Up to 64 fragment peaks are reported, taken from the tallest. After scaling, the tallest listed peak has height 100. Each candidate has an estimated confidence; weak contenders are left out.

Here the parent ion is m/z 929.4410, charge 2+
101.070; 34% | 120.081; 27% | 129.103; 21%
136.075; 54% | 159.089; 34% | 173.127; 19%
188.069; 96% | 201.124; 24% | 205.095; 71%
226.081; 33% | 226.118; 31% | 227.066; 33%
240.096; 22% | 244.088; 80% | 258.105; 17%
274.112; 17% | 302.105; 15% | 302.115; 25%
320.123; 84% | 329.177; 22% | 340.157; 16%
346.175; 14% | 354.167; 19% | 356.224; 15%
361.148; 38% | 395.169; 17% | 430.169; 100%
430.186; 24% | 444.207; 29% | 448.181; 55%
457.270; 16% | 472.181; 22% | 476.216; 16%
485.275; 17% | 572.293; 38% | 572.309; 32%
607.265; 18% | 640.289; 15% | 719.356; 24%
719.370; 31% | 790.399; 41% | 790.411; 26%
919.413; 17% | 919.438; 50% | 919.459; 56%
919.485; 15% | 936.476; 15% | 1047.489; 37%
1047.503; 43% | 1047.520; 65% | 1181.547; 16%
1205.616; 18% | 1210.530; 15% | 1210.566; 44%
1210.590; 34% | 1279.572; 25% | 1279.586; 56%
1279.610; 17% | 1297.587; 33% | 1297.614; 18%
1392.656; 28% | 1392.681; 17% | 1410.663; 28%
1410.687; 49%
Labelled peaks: 101.07 immonium Q; 120.08 immonium F; 136.08 immonium Y; 159.09 immonium W; 173.13 SI-CO internal; 201.12 SI internal; 205.10 y1; 226.12 b2-NH3; 240.10 EQ-H2O internal; 258.11 EQ internal; 302.12 y2-H2O; 320.12 y2; 356.22 b3; 430.17 y3-H2O; 444.21 NLTD internal; 448.18 y3; 457.27 b4; 476.22 FAEQ internal; 572.31 b5; 640.29 b11-H2O^2; 719.37 b6; 790.41 b7; 919.46 b8; 1047.50 b9; 1210.57 b10; 1279.59 b11-H2O; 1297.61 b11; 1392.68 b12-H2O; 1410.69 b12
Candidate: KNLTDFAEQYSIQDW (99%)
Calculated mass: 1856.8581 Da
Intensity explained: 51%
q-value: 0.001
Precursor neutral mass: 1856.867 Da

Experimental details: This one is from Homo sapiens. HLA-DQ-bound peptides were purified with an HLA-DQ-specific antibody from 16 HLA-homozygous B lymphoblastoid cell lines covering 14 frequent HLA-DQ molecules. The data were used to train and evaluate a peptide presentation predictor and to test whether trans-only HLA-DQ alpha/beta variants contribute to the HLA-DQ immunopeptidome. Each cell line's eluate was fractionated by reversed-phase HPLC, and each fraction was run separately. Conditions of this sample: run type: fraction series; strain: IHW09061; material: HLA-homozygous B lymphoblastoid cells; medium: RPMI with 15% fetal bovine serum and sodium pyruvate; extract: HLA-DQ-bound peptides (SPVL3 antibody affinity eluate); fraction: RP-HPLC fraction 24. Enzyme: none (no digestion step). Spectra were acquired on TripleTOF 5600.